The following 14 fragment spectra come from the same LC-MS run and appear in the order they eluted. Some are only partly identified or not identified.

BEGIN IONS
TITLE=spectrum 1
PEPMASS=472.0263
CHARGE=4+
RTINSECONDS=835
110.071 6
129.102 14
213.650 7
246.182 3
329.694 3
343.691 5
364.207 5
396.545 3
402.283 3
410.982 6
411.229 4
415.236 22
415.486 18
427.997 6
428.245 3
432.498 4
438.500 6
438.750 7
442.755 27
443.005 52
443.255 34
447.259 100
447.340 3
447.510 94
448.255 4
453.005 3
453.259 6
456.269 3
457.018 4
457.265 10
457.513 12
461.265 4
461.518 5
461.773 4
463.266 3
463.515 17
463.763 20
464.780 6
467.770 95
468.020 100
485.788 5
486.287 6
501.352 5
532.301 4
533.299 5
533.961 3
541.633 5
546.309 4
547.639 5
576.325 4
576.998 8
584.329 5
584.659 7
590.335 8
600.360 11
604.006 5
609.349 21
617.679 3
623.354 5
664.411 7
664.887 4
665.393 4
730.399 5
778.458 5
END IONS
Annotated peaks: 246.182: y2 +KV; 402.283: y3 +R; 501.352: y4 +V; 664.411: y5 +Y; 778.458: y6 +N; 600.360: y9^2 +KRH; 664.887: y10^2 +E; 730.399: y11^2 +M; 576.998: y13^3 +LR; 213.650: b3^2 +RLR; 343.691: b5^2 +ME; 485.788: b7^2 +KR; 467.770: precursor-17^4; 110.071: imm. H; 468.020: precursor-17^4+i; 665.393: y10^2+i
Proposed sequence: RLRMEKRHNYVRKV
P(correct): 99%
Next best: -
Mass error: +1.1 ppm
Protein: Eukaryotic peptide chain release factor subunit 1 (ETF1, P62495)
Protein's organism: Homo sapiens

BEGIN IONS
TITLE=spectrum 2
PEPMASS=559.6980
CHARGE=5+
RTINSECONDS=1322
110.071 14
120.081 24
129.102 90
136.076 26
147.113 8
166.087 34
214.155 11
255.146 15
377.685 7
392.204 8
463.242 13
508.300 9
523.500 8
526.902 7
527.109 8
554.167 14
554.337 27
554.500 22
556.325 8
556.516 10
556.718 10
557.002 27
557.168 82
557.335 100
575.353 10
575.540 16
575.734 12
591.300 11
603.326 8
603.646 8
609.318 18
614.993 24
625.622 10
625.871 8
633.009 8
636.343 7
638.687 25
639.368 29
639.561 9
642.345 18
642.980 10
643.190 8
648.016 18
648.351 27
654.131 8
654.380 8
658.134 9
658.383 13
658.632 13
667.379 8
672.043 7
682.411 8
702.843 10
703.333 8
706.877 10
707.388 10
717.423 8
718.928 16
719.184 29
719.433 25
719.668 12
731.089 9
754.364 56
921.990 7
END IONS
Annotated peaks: 255.146: y2 +HV; 392.204: y3 +H; 463.242: y4 +A; 591.300: y5 +Q; 754.364: y6 +Y; 377.685: y6^2; 706.877: b12^2; 921.990: b16^2; 614.993: b16^3; 648.016: b17^3 +V; 667.379: b6-17; 110.071: imm. H; 136.076: imm. Y; 648.351: b17^3+i
Proposed sequence: [Acetyl]-SGIKKQKTENQQKSTNVVYQAHHV
P(correct): 90%
Next best: -
Mass error: +0.5 ppm
Protein: Bifunctional 3'-phosphoadenosine 5'-phosphosulfate synthase 2 (PAPSS2, O95340)
Protein's organism: Homo sapiens

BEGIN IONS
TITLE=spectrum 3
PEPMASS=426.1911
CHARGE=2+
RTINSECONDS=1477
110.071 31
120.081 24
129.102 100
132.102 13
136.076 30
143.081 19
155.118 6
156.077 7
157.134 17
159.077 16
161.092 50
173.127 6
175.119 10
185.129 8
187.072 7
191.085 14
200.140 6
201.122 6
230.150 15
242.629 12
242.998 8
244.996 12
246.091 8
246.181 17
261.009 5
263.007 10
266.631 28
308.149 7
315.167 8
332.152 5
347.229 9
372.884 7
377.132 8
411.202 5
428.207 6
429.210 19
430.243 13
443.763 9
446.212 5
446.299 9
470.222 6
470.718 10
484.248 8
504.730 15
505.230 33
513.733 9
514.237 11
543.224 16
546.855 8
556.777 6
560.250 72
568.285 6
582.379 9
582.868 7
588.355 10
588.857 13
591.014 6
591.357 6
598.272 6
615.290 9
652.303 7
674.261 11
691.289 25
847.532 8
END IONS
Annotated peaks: 161.092: y2 +AA; 187.072: b2 +DA; 315.167: b3 +K; 429.210: b4 +N; 560.250: b5 +M; 691.289: b6 +M; 143.081: y2-18; 411.202: b4-18; 543.224: b5-17; 674.261: b6-17; 159.077: a2; 377.132: internal NMM; 505.230: internal KNMM
Proposed sequence: DAKNMMAA
P(correct): 99%
Next best: -
Mass error: -0.1 ppm

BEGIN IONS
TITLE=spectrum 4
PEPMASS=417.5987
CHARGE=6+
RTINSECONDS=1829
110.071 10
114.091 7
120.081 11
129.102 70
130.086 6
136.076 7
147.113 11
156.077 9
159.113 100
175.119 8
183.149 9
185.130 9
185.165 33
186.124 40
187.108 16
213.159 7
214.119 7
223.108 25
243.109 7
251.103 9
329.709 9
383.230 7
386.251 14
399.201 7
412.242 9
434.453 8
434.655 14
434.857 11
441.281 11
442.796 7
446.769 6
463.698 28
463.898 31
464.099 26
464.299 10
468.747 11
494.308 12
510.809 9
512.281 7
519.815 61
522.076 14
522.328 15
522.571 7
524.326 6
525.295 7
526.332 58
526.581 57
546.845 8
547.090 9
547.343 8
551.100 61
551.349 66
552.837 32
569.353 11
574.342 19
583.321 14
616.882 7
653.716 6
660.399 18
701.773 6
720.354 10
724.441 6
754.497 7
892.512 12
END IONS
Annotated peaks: 175.119: y1 +R; 329.709: y5^2; 386.251: y6^2 +L; 442.796: y7^2 +I; 524.326: y8^2 +Y; 552.837: y9^2 +G; 616.882: y10^2 +K; 660.399: y11^2 +S; 724.441: y12^2 +K; 187.108: b2 +SV; 159.113: a2; 136.076: imm. Y
Proposed sequence: SVIVKSRGIIKSKGYILQAKRR
P(correct): 90%
Next best: -
Mass error: -0.2 ppm
Protein: Glutamate--cysteine ligase regulatory subunit (GCLM, P48507)
Protein's organism: Homo sapiens

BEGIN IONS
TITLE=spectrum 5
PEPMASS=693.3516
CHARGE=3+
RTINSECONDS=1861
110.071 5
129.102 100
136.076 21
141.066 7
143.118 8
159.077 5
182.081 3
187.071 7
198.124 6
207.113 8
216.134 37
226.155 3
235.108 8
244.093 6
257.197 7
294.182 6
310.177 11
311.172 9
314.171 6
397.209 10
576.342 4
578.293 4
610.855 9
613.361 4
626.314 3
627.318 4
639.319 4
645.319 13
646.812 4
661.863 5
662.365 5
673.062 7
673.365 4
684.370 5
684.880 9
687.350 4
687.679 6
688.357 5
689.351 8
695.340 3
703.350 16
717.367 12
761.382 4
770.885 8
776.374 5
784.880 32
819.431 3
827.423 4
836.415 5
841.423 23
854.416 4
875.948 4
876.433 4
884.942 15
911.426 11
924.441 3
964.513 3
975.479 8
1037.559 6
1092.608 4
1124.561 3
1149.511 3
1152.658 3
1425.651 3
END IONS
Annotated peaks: 182.081: y1 +Y; 310.177: y2 +K; 397.209: y3 +S; 717.367: y12^2; 911.426: y16^2; 975.479: y17^2 +K; 257.197: b2 +KK; 129.102: b2^2; 645.319: b6; 646.812: b12^2; 703.350: b13^2 +I; 784.880: b14^2 +Y; 841.423: b15^2 +I; 884.942: b16^2 +S; 776.374: b14-17^2; 876.433: b16-17^2; 687.350: precursor-18^3; 687.679: precursor-17^3; 141.066: internal TG-18; 159.077: internal TG; 198.124: internal SK-18; 216.134: internal SK; 136.076: imm. Y
Proposed sequence: KKDTGDTRESSSIYISKY
P(correct): 99%
Next best: -
Mass error: +0.1 ppm
Protein: UDP-glucose 6-dehydrogenase (UGDH, O60701)
Protein's organism: Homo sapiens

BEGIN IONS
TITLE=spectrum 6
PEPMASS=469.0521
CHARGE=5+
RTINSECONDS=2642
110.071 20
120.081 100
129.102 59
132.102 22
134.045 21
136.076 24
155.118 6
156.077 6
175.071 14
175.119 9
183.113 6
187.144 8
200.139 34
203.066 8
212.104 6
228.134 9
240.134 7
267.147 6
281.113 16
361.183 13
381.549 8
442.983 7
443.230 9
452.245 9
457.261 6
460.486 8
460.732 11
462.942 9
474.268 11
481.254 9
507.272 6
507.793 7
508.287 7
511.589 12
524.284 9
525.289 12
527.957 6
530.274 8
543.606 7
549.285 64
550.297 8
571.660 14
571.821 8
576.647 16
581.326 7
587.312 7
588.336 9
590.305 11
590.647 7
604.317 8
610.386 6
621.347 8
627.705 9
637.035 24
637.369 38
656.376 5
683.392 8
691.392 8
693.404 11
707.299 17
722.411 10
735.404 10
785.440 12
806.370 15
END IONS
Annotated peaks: 175.119: y1 +R; 361.183: y3 +AD; 474.268: y4 +I; 587.312: y10^2; 543.606: y15^3; 212.104: b2 +PN; 457.261: y8-17^2; 507.272: b10-18^2; 110.071: imm. H; 120.081: imm. F
Proposed sequence: PNIKIFSGSSHQDLSQKIADR
P(correct): 90%
Next best: -
Mass error: +2.3 ppm
Apparently also in the isolation window: DSFDKNVL, 2+, precursor 469.23. Ions: 132.102: y1; 203.066: b2; 588.336: y5; 707.299: b6; 735.404: y6; 806.370: b7

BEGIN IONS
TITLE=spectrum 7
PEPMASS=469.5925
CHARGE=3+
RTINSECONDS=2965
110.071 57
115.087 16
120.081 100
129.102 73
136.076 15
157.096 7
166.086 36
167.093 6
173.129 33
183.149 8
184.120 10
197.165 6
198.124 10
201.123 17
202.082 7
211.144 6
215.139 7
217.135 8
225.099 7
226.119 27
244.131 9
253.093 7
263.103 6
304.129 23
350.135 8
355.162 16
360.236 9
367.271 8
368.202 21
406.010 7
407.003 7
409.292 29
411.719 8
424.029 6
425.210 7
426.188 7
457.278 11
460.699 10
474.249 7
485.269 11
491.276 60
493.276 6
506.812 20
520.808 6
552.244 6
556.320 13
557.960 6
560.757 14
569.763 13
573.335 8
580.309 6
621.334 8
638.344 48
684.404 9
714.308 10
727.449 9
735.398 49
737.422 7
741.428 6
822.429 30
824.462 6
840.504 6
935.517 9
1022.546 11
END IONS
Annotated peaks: 166.086: y1 +F; 244.131: b2 +KD; 485.269: b5 +AGL; 684.404: b7 +AK; 520.808: b11^2; 621.334: b13^2 +SN; 263.103: y2-17; 350.135: y3-17; 226.119: b2-18; 355.162: b4-17; 457.278: a5; 120.081: imm. F
Proposed sequence: KDAGLAKSIGVSNF
P(correct): 90%
Next best: -
Mass error: -0.6 ppm
Apparently also in the isolation window: PQELMDHSISPFMRKG, 4+, precursor 468.98. Ions: 360.236: y3; 491.276: y4; 638.344: y5; 714.308: b6; 735.398: y6; 822.429: y7; 935.517: y8; 1022.546: y9

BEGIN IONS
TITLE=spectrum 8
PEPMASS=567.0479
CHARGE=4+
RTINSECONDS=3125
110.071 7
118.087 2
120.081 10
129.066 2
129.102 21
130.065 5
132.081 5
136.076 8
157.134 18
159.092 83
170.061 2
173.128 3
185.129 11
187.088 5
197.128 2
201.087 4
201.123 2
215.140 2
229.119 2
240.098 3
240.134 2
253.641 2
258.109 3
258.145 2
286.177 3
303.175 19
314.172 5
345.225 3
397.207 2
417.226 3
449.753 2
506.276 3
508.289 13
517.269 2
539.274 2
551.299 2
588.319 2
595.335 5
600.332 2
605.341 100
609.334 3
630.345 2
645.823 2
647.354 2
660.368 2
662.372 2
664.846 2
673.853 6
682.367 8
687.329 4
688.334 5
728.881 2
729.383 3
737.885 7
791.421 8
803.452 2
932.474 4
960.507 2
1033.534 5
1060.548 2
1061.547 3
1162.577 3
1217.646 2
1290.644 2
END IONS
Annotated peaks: 118.087: y1 +V; 345.225: y3 +RA; 508.289: y4 +Y; 605.341: y5 +P; 303.175: y5^2; 791.421: y6 +W; 185.129: b2 +AL; 286.177: b3 +T; 630.345: b6 +EKS; 609.334: b12^2; 673.853: b13^2 +E; 737.885: b14^2 +Q; 588.319: y5-17; 397.207: b4-18; 600.332: b12-18^2; 664.846: b13-18^2; 728.881: b14-18^2; 157.134: a2; 197.128: internal LT-18; 201.123: internal VE-28; 215.140: internal LT; 229.119: internal VE; 240.098: internal EQ-18; 240.134: internal EK-18; 258.109: internal EQ; 258.145: internal EK; 417.226: internal PYR; 136.076: imm. Y; 159.092: imm. W; 729.383: b14-18^2+i
Proposed sequence: ALTEKSKAMTGVEQWPYRAV
P(correct): 99%
Next best: -
Mass error: +0.1 ppm
Protein: T-complex protein 1 subunit gamma (CCT3, P49368)
Protein's organism: Homo sapiens

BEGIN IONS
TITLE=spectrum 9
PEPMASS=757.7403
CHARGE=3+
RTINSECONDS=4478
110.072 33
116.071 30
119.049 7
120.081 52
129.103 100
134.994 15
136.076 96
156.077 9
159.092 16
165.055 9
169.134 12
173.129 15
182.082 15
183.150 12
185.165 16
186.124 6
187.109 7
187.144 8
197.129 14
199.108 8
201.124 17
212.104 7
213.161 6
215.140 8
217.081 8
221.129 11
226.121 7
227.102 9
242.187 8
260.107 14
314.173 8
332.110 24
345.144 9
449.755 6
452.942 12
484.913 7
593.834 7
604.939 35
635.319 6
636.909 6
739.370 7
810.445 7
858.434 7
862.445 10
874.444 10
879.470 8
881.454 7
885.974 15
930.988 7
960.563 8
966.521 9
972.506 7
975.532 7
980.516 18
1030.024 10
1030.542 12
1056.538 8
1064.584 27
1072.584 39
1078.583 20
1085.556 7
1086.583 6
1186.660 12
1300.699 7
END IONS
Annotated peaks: 960.563: y8; 1186.660: y10 +PE; 593.834: y10^2; 1300.699: y11 +N; 885.974: y15^2; 260.107: b2 +MQ; 858.434: b7; 1085.556: b9 +IN; 1072.584: y9-17
Proposed sequence: MQLKPMEINPEMLNKVLSR
P(correct): 90%
Next best: VLTGWRPGSGFTNTMRVVPVP (prob. 5%)
Mass error: +1.8 ppm
Protein: Ubiquitin carboxyl-terminal hydrolase isozyme L1 (UCHL1, P09936)
Protein's organism: Homo sapiens

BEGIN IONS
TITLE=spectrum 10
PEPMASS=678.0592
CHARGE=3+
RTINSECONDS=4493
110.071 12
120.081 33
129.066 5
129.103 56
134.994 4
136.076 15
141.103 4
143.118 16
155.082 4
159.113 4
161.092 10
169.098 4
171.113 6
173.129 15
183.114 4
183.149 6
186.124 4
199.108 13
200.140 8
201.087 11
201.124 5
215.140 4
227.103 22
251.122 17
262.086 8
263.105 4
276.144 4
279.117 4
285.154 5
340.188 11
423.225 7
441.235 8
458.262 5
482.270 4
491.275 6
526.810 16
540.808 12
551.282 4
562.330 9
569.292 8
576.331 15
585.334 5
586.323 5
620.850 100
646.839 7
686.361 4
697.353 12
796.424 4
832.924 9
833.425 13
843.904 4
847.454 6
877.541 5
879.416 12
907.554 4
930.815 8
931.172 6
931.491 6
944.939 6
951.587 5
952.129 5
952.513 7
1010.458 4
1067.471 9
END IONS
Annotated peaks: 877.541: y16^2; 279.117: b2 +MF; 847.454: b7; 907.554: b16^2; 201.087: y2-18; 551.282: b10-18^2; 251.122: a2; 120.081: imm. F
Proposed sequence: MFEARLVQGSILKKVLEA
P(correct): 60%
Next best: -

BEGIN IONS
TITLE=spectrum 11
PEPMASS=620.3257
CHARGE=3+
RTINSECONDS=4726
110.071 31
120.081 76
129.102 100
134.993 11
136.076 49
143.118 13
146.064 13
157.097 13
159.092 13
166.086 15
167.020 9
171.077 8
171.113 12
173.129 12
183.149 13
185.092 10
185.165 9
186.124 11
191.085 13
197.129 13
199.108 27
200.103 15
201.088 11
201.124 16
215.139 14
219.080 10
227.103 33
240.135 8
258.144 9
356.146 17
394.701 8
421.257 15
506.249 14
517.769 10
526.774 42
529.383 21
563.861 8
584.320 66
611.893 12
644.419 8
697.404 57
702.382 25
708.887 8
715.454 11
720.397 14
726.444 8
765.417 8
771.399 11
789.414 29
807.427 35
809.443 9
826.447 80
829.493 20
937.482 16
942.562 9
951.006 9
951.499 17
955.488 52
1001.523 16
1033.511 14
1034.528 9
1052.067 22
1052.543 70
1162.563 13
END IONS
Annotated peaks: 166.086: y1 +F; 421.257: y3 +RV; 584.320: y4 +Y; 697.404: y5 +L; 826.447: y6 +E; 955.488: y7 +E; 1052.543: y8 +P; 526.774: y8^2; 258.144: b2 +KE; 720.397: b6; 807.427: b7 +S; 1162.563: b10 +PEE; 937.482: y7-18; 1034.528: y8-18; 517.769: y8-18^2; 240.135: b2-18; 702.382: b6-18; 789.414: b7-18; 157.097: internal SP-28; 185.092: internal SP; 197.129: internal LT-18; 199.108: internal PE-28; 215.139: internal LT; 227.103: internal PE; 356.146: internal PEE; 120.081: imm. F; 136.076: imm. Y
Proposed sequence: KETFLTSPEELYRVF
P(correct): 99%
Next best: -
Mass error: +2.2 ppm
Protein: Activator of 90 kDa heat shock protein ATPase homolog 1 (AHSA1, O95433)
Protein's organism: Homo sapiens

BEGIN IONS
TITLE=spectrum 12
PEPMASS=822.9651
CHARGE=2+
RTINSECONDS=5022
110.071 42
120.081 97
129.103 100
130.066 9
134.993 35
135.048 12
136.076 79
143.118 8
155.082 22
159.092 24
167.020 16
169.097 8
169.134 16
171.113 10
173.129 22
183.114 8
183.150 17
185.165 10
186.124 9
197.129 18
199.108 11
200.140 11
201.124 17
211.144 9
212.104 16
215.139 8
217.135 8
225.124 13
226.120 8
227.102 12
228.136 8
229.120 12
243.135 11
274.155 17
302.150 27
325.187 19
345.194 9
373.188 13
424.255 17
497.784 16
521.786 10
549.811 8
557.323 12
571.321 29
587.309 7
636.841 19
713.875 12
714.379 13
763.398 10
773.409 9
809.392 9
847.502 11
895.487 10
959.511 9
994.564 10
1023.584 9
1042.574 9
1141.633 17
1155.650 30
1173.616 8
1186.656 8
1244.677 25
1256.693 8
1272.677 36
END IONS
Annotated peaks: 212.104: b2 +NP; 325.187: b3 +L; 424.255: b4 +V; 1023.584: b10; 1186.656: b11 +Y; 229.120: y2-18; 136.076: imm. Y
Proposed sequence: NPLVVTKDGVYVLDL
P(correct): 90%
Next best: -
Mass error: +1.4 ppm
Protein: ATP-citrate synthase (ACLY, P53396)
Protein's organism: Homo sapiens

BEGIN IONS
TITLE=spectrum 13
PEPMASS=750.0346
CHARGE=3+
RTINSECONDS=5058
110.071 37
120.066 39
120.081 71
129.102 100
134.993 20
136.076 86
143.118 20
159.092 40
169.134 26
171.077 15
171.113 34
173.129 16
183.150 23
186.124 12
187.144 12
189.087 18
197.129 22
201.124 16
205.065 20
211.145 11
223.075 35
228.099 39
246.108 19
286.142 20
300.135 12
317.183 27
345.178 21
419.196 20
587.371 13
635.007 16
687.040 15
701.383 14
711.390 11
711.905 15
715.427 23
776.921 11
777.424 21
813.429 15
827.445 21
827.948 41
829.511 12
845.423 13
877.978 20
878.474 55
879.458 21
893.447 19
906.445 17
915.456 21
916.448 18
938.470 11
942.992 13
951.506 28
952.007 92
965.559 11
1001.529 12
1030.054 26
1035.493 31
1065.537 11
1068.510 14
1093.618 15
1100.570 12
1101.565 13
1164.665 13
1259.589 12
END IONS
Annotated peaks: 120.066: y1 +T; 223.075: y2 +C; 419.196: y4 +PV; 1035.493: y9; 1259.589: y11 +SH; 845.423: y15^2; 938.470: y16^2 +W; 171.113: b2 +LG; 286.142: b3 +D; 915.456: b16^2; 205.065: y2-18; 906.445: b16-18^2; 143.118: a2; 110.071: imm. H; 120.081: imm. F; 159.092: imm. W
Proposed sequence: LGDSWGILFSHPRDFTPVCT
P(correct): 90%
Next best: -
Mass error: +1.6 ppm
Protein: Peroxiredoxin-6 (PRDX6, P30041)
Protein's organism: Homo sapiens

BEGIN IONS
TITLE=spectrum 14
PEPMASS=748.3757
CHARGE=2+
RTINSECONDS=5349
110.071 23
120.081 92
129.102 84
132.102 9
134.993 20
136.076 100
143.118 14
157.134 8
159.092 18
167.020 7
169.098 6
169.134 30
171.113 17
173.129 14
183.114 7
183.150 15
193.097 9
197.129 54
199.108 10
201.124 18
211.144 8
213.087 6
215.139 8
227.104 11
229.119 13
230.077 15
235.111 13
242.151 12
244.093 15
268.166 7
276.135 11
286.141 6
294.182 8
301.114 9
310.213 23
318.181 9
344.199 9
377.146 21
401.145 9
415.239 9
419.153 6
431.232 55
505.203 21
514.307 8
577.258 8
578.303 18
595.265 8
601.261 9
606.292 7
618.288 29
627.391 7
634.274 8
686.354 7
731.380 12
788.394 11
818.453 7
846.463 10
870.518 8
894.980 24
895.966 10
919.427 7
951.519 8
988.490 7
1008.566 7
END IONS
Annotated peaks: 132.102: y1 +L; 595.265: y5; 230.077: b2 +ND; 377.146: b3 +F; 505.203: b4 +Q; 618.288: b5 +L; 731.380: b6 +I; 788.394: b7 +G; 577.258: y5-18; 601.261: b5-17; 301.114: internal QDG; 120.081: imm. F; 136.076: imm. Y
Proposed sequence: NDFQLIGIQDGYL
P(correct): 99%
Next best: -
Mass error: +0.9 ppm

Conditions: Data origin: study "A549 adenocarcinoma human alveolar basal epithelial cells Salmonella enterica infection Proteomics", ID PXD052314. The study's record names Escherichia coli and Homo sapiens. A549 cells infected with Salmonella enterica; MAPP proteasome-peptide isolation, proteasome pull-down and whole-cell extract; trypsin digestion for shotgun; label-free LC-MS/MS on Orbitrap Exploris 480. Sample conditions: strain: A549; material: cells. There was no protease digestion in this experiment. Fragmentation was carried out by HCD, with Orbitrap Exploris 480 as the instrument.